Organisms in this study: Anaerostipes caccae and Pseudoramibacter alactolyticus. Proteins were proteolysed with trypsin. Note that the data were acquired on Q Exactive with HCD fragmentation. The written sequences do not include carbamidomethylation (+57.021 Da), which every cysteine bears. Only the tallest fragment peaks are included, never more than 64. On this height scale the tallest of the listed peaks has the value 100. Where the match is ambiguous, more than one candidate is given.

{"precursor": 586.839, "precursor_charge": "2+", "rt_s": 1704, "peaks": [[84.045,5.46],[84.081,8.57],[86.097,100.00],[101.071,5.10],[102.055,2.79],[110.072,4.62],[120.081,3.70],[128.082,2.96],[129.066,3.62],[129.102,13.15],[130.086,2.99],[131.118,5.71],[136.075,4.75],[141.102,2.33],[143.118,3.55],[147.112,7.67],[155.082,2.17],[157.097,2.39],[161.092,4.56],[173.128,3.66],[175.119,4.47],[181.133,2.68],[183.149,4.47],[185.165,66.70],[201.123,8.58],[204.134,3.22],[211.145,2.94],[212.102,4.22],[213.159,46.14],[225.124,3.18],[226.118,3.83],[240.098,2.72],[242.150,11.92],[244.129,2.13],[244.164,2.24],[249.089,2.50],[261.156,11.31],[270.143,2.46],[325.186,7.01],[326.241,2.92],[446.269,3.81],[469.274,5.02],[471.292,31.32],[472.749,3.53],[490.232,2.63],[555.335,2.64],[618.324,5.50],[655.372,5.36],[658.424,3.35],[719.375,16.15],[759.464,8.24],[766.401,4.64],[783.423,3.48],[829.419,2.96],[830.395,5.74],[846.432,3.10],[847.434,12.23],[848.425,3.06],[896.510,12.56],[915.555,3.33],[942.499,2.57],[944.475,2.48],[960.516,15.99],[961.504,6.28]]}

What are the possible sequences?
IVLQTM(ox)PINK
Reliability: very high, 99%
Other possibilities: nothing close

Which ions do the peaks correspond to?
{"y1": 147.112, "y2": 261.156, "y4": 471.292, "y5": 618.324, "y6": 719.375, "y7": 847.434, "y8": 960.516, "b2": 213.159, "b3": 326.241, "y1-H2O": 129.102, "y1-NH3": 130.086, "y2-NH3": 244.129, "y6-CH4SO": 655.372, "y7-H2O": 829.419, "y8-H2O": 942.499, "a2": 185.165, "int. PI-CO": 183.149, "int. PI": 211.145, "int. LQ": 242.150, "int. TM(ox)": 249.089, "int. PIN": 325.186, "int. LQTM(ox)": 490.232, "immonium Q-NH3": 84.045, "immonium K-NH3": 84.081, "immonium L/I": 86.097, "immonium Q": 101.071}

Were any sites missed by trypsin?
It has none.

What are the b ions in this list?
b2 and b3.

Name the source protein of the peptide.
TIGR00266 family protein (HMP0721_0208, E6MDX5, Pseudoramibacter alactolyticus), residues 202 to 211.

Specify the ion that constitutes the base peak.
It is immonium L/I at m/z 86.097: the immonium ion of leucine or isoleucine.